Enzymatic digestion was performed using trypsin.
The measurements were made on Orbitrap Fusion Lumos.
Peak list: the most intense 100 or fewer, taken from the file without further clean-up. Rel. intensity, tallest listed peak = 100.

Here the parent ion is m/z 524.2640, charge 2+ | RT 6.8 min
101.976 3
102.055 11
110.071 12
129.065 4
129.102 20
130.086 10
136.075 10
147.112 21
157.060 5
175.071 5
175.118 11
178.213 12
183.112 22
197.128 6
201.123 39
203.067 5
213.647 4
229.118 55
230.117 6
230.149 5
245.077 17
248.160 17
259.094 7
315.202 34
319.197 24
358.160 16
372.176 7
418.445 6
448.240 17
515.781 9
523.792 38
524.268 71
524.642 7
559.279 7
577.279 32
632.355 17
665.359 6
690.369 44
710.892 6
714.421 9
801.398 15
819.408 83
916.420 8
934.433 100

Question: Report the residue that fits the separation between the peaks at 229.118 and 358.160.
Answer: Here the gap is 129.042, a match for glutamate (E) with its residue mass of 129.043.

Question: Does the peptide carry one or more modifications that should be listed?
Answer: No modifications to list.

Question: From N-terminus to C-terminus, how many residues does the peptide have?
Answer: Number of residues: 9.

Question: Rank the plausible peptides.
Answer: LDELEEATK - 99%

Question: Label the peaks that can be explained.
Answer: 147.112: y1; 248.160: y2; 319.197: y3; 448.240: y4; 577.279: y5; 690.369: y6; 819.408: y7; 934.433: y8; 229.118: b2; 358.160: b3; 129.102: y1-H2O; 130.086: y1-NH3; 230.149: y2-H2O; 801.398: y7-H2O; 916.420: y8-H2O; 201.123: a2; 245.077: internal-DE; 259.094: internal-EE; 372.176: internal-ELE; 102.055: imm(E)

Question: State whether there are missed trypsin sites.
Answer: Zero missed sites.